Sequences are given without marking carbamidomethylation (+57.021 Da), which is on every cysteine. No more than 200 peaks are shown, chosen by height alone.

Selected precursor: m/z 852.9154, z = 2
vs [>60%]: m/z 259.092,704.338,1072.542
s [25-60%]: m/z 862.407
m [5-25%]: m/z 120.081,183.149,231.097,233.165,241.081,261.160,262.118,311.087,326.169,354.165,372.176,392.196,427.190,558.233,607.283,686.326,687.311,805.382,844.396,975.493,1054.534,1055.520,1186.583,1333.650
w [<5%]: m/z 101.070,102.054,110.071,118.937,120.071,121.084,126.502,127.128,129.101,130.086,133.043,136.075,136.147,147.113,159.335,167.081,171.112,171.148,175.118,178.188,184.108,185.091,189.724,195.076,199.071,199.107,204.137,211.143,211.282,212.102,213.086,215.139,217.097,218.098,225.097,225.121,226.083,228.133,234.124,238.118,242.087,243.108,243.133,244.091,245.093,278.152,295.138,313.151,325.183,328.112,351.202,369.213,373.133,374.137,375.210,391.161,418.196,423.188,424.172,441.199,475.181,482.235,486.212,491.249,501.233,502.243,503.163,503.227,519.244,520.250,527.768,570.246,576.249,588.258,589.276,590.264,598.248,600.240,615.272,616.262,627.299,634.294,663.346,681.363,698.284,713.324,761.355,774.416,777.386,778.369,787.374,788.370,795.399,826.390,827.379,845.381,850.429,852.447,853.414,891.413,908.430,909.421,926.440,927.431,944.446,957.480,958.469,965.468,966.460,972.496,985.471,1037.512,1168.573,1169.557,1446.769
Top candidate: EEIFNPLGTPSQNMK
P(correct): 99%
Theoretical neutral mass: 1703.8189 Da
Precursor error: -1.5 ppm
Bonds covered: 13 of 14
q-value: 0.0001
Fragment matches:
ion	m/z
immonium Q	101.070
a1	102.054
immonium F	120.081
immonium F isotope	121.084
y1-H2O	129.101
y1-NH3	130.086
y1	147.113
internal PS-H2O	167.081
internal LG	171.112
internal PL-CO	183.149
internal NP-CO	184.108
internal PS	185.091
internal TP	199.107
internal PL	211.143
internal NP	212.102
internal EI-CO	215.139
internal EI-H2O	225.121
a2	231.097
internal IF-CO	233.165
internal FN-CO	234.124
b2-H2O	241.081
b2-H2O isotope	242.087
internal QN	243.108
internal EI	243.133
b2	259.092
internal IF	261.160
internal FN	262.118
y2	278.152
internal PSQ-H2O	295.138
internal PSQ	313.151
internal NPL	325.183
b3-H2O	354.165
internal PLGT	369.213
b3	372.176
y3	392.196
y8-NH3²⁺	423.188
internal PSQN	427.190
a4	491.249
b4-H2O	501.233
y4-H2O	502.243
y4-NH3	503.227
b4	519.244
y4	520.250
y10-H2O²⁺	527.768
internal PSQNM	558.233
y5-H2O	589.276
y5-NH3	590.264
y5	607.283
b5-H2O	615.272
b5-NH3	616.262
y6-H2O	686.326
y6-NH3	687.311
y6	704.338
y7-H2O	787.374
y7	805.382
b7-NH3	826.390
precursor-NH3²⁺	844.396
y8-NH3	845.381
y8	862.407
y9-H2O	957.480
y9-NH3	958.469
y9	975.493
y10-H2O	1054.534
y10-NH3	1055.520
y10	1072.542
y11-H2O	1168.573
y11-NH3	1169.557
y11	1186.583
y12	1333.650

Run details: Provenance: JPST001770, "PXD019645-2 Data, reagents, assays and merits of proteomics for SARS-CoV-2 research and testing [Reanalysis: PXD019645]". The protein sample was treated with trypsin for digestion. Source instrument: Orbitrap Fusion Lumos.